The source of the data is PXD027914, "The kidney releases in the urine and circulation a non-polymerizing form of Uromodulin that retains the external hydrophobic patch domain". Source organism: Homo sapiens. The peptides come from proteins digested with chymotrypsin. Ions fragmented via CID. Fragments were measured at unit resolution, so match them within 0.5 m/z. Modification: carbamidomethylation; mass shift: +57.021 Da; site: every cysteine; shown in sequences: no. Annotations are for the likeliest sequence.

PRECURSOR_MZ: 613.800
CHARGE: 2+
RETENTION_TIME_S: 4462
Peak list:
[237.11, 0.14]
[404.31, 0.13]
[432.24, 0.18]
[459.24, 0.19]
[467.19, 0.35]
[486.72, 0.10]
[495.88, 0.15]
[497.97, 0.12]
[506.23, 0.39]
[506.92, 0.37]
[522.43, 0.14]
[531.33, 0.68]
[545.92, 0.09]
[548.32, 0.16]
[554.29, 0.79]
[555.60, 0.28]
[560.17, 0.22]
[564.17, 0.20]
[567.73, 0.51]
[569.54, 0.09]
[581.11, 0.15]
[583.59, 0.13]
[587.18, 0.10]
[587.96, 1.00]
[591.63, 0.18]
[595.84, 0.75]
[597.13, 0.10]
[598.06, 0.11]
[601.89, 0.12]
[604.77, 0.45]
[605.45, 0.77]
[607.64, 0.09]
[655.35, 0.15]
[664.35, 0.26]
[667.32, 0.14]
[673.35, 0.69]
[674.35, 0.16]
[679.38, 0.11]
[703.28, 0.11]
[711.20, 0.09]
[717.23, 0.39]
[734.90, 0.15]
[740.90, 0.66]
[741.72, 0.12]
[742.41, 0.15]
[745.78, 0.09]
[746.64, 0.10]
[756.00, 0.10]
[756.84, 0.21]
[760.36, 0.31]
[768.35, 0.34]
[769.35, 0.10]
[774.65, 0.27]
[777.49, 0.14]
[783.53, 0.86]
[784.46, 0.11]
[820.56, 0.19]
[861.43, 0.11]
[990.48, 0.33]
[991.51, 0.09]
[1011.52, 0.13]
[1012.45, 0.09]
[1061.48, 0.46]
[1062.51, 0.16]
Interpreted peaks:
y2	237.11
b5	459.24
y4	467.19
y5	554.29
b6	560.17
precursor-H2O^2	604.77
b7-H2O	655.35
y6	667.32
b7	673.35
b7 isotope	674.35
b8-H2O	742.41
b8	760.36
y7	768.35
y7 isotope	769.35
b9	861.43
b10	990.48
b10 isotope	991.51
b11	1061.48
b11 isotope	1062.51
Candidate: QGSSVTLSTEAF
Match probability: 0.99
Mods: none; Monoisotopic mass: 1225.5826 Da; Bond coverage: 7 of 11; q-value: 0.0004; Species: Homo sapiens